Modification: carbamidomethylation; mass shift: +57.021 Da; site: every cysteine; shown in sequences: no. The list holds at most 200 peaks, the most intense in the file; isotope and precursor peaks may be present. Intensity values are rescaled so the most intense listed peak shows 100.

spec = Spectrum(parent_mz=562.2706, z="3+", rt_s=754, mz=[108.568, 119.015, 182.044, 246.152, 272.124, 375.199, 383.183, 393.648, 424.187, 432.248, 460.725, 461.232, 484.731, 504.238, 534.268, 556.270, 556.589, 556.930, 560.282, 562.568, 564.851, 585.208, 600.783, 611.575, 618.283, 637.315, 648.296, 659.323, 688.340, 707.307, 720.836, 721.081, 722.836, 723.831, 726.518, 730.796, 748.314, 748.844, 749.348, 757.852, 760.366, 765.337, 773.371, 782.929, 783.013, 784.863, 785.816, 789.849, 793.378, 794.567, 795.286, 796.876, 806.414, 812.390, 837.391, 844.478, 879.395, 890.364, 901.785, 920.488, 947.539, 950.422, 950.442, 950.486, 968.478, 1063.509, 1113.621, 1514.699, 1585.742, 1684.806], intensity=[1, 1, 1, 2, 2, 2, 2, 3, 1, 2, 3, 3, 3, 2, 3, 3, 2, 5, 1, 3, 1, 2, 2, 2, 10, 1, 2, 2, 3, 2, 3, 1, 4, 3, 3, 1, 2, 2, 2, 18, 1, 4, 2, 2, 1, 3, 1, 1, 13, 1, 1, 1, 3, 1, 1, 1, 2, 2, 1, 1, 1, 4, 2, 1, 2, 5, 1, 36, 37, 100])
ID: VAAENHIANFNEEAR
Certainty: confident, 99%
Mods: none; Formula: C71H109N23O25; Calculated monoisotopic mass: 1683.7965 Da; Precursor error: -3.9 ppm; Share of listed intensity explained: 79%; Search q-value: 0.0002; Observed mass: 1683.790 Da
Matched peaks: y2 246.15, internal-AAE 272.12, y3 375.20, y6++ 383.18, b9++ 460.73, y4 504.24, b10++ 534.27, precursor-H2O+++ 556.27, precursor-NH3+++ 556.59, y10++ 600.78, y5 618.28, y6-NH3 748.31, y13-H2O++ 748.84, y13-NH3++ 749.35, y13++ 757.85, y6 765.34, y14-NH3++ 784.86, y14++ 793.38, b8 806.41, y7 879.40, y8 950.44, y9 1063.51, y13 1514.70, y14 1585.74, precursor 1684.81

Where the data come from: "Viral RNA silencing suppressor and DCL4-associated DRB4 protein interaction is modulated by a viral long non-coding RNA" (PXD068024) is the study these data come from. Biological source: Nicotiana benthamiana. Conditions of this sample: material: leaf; treatment: TurboID-EYFP-p14 (bait); extract: streptavidin enrichment of biotinylated proteins; dose: 200 µM biotin; time: 40 h post-infiltration plus 6 h biotin; method: timsTOF Pro 2, DDA. The sample was digested using trypsin.